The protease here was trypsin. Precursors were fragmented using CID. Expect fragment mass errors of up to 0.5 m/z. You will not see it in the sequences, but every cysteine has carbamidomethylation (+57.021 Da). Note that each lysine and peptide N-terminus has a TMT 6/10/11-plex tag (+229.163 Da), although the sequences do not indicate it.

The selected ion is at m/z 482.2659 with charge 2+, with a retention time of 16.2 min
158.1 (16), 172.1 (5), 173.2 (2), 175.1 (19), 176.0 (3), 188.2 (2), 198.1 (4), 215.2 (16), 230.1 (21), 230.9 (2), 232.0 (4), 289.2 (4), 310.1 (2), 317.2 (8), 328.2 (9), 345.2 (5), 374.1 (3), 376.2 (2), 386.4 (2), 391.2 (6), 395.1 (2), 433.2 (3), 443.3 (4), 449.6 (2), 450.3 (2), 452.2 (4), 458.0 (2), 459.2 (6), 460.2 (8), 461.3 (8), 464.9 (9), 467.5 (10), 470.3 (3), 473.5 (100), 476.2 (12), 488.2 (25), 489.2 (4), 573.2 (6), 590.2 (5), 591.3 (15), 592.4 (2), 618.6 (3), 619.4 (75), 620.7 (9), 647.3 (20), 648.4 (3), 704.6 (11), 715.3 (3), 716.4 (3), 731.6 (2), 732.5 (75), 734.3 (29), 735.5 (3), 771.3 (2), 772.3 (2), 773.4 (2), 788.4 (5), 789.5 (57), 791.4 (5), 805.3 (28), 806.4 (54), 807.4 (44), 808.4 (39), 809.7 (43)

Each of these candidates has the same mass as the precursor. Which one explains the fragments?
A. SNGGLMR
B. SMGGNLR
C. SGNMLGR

C, that is, SGNMLGR. b and y ions with a match: 6 for A, 6 for B and 12 for C.

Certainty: 99%
Identified fragments:
y1 175.1
y2 232.0
y3 345.2
y4 476.2
y5 590.2
y6 647.3
b1 317.2
b2 374.1
b3 488.2
b4 619.4
b5 732.5
b6 789.5
y1-NH3 158.1
y2-NH3 215.2
y3-NH3 328.2
y4-NH3 459.2
y5-NH3 573.2
b3-H2O 470.3
b5-NH3 715.3
a1 289.2
a3 460.2
a4 591.3
p-H2O²⁺ 473.5
b3 iso1 489.2
y6 iso1 648.4